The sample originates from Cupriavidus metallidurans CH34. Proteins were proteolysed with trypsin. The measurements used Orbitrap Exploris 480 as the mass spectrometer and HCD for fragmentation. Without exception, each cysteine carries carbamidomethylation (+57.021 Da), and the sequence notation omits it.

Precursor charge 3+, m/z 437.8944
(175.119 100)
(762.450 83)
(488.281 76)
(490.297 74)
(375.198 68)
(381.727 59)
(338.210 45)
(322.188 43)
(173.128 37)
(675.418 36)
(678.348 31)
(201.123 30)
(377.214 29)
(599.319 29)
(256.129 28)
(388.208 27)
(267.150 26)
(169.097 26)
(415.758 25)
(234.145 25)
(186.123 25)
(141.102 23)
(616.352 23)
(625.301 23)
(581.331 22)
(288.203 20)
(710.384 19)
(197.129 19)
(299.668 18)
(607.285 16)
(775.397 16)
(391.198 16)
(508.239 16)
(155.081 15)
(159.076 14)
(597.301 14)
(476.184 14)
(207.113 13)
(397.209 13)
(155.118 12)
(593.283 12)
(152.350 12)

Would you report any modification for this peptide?
No modification to report.

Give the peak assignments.
* 175.119 = y(1) +R
* 375.198 = y(3) +AE
* 488.281 = y(4) +L
* 391.198 = b(3) +KDF
* 625.301 = b(5) +SF
* 599.319 = y(5)-NH3
* 299.668 = y(5)-H2O++
* 607.285 = b(5)-H2O
* 597.301 = a(5)

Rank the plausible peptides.
KDFSFAQLAER - 99%